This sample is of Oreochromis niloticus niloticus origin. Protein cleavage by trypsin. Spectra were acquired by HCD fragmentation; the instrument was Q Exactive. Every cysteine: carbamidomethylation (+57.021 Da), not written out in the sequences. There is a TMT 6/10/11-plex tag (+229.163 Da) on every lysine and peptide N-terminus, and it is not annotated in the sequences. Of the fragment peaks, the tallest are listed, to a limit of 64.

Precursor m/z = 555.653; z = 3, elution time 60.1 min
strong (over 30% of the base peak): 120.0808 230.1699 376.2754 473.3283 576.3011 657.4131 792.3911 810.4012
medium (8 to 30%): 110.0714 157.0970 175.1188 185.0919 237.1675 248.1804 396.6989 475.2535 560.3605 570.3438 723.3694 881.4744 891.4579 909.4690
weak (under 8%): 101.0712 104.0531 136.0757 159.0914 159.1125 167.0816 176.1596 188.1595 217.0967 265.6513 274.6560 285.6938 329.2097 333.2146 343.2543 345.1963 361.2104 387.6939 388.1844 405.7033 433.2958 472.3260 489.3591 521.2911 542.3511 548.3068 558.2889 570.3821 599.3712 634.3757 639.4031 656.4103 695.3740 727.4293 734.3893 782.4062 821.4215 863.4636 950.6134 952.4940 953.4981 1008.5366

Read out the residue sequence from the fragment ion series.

The precursor has m/z 555.653 and charge 3+, which gives a neutral mass of 1663.937 Da.

Start at 19.018 (water plus a proton) and follow the y series from the C-terminus:
y1 376.2754: +357.2576 = K(+229.16)
y2 473.3283: +97.0529 = P
y3 560.3605: +87.0322 = S
y4 657.4131: +97.0526 = P
How far from the last y ion to MH+? 1007.53 = a gap (residues unknown)

b ladder, starting at 1.007 for a proton, read from the N-terminus:
b1 361.2104: +360.2031 = M with the terminal +229.16
b2 475.2535: +114.0431 = N
b3 576.3011: +101.0476 = T
b4 723.3694: +147.0683 = F
b5 810.4012: +87.0318 = S
b6 909.4690: +99.0678 = V
b7 1008.5366: +99.0676 = V

The matched peptide is MNTFSVVPSPK, calculated mass 1663.937 Da.

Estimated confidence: confident, 99%
Peak identities: y1+ at 376.2754, y2+ at 473.3283, y2++ at 237.1675, y3+ at 560.3605, y4+ at 657.4131, y4++ at 329.2097, b1+ at 361.2104, b2+ at 475.2535, b3+ at 576.3011, b4+ at 723.3694, b5+ at 810.4012, b6+ at 909.4690, b7+ at 1008.5366, y3-H2O+ at 542.3511, y4-H2O+ at 639.4031, b3-H2O+ at 558.2889, b5-H2O+ at 792.3911, b6-H2O+ at 891.4579, a1+ at 333.2146, a3+ at 548.3068, a4+ at 695.3740, a5+ at 782.4062, a6+ at 881.4744, int(PS-CO) at 157.0970, int(PS-H2O) at 167.0816, int(PS) at 185.0919, M immonium at 104.0531, F immonium at 120.0808, intact tag at 230.1699